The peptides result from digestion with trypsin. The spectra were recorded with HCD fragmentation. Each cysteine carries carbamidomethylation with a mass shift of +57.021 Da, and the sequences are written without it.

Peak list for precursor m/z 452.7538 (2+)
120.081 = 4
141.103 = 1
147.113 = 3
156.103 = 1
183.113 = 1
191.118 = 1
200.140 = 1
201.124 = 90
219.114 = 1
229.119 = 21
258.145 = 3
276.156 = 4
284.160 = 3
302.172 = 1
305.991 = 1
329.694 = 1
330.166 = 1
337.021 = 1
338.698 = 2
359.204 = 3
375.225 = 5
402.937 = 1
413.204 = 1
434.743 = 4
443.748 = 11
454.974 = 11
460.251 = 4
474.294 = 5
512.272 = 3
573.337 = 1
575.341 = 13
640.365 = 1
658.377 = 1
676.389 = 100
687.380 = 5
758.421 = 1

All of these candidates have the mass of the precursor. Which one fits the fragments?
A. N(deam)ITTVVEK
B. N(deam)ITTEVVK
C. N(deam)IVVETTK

A (N(deam)ITTVVEK).

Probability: 99%
What each peak is: y6 at 676.389, a2 at 201.124, b2 at 229.119, y5 at 575.341, parent-H2O++ at 443.748, y3 at 375.225, y4 at 474.294, y2 at 276.156, b5-H2O at 512.272, y1 at 147.113, y2-H2O at 258.145, y6++ at 338.698, a3 at 302.172, b3 at 330.166, y6-H2O at 658.377, y6-H2O++ at 329.694, b4-H2O at 413.204